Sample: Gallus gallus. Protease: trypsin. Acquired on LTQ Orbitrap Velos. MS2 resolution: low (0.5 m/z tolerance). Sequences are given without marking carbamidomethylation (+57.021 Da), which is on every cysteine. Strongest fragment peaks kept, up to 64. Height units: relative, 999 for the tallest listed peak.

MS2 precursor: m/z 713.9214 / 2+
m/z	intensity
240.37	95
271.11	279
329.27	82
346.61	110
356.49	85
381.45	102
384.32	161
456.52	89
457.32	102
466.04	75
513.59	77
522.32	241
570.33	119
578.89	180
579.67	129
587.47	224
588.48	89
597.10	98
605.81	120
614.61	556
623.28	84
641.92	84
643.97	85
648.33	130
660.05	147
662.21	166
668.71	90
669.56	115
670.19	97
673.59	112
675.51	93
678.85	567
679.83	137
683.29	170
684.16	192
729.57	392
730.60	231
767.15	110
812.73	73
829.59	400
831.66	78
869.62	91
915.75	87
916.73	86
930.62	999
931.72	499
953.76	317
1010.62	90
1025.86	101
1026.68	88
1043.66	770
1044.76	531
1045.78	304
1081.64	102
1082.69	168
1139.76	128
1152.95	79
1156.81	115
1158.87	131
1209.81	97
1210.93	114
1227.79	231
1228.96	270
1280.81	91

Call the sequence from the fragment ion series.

In neutral form, the 2+ precursor at m/z 713.9214 has a mass of 1425.828 Da.

y series, C-terminal end first, starting from the mass of water plus a proton (19.018):
y ion 587.47: +568.45 = a gap that this step does not resolve
y ion 829.59: +242.12 = a gap, perhaps E + L/I, or K/Q + N
y ion 930.62: +101.03 = T
y ion 1043.66: +113.04 = L/I
y ion 1156.81: +113.15 = L/I
y ion 1227.79: +70.98 = A
Step from the last y ion to MH+: 199.05 = a gap, perhaps A + K/Q

The b-ion series, read from the N-terminus, with a start of 1.007 (one proton):
b ion 271.11: +270.10 = a gap, perhaps N + R
b ion 384.32: +113.21 = L/I
b ion 953.76: +569.44 = a gap that this step does not resolve
b ion 1081.64: +127.88 = K/Q
b ion 1209.81: +128.17 = K/Q
b ion 1280.81: +71.00 = A
From the last b ion to the whole peptide (MH+, less water): 128.01 = K/Q

The complement of y 587.47 lies 113.39 from b 953.76: L/I

Result: [gap 199.05]ALLT[gap 242.12]L(K/Q)(K/Q)A(K/Q), incomplete where a mass is shown. Each L may be isoleucine.

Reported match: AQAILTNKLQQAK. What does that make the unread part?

- AQ: calculated 199.096, observed 199.05
- NK: calculated 242.138, observed 242.12
Peptide mass: 1425.830 Da (calculated).

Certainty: 99%
Peak annotations:
271.11,b3+
329.27,y3-NH3+
384.32,b4+
457.32,y4-NH3+
466.04,y8++
513.59,y9-H2O++
578.89,y10++
587.47,y5+
588.48,y5+ isotope
614.61,y11++
678.85,y12++
829.59,y7+
930.62,y8+
931.72,y8+ isotope
953.76,b9+
1043.66,y9+
1044.76,y9+ isotope
1081.64,b10+
1139.76,y10-NH3+
1156.81,y10+
1209.81,b11+
1227.79,y11+
1280.81,b12+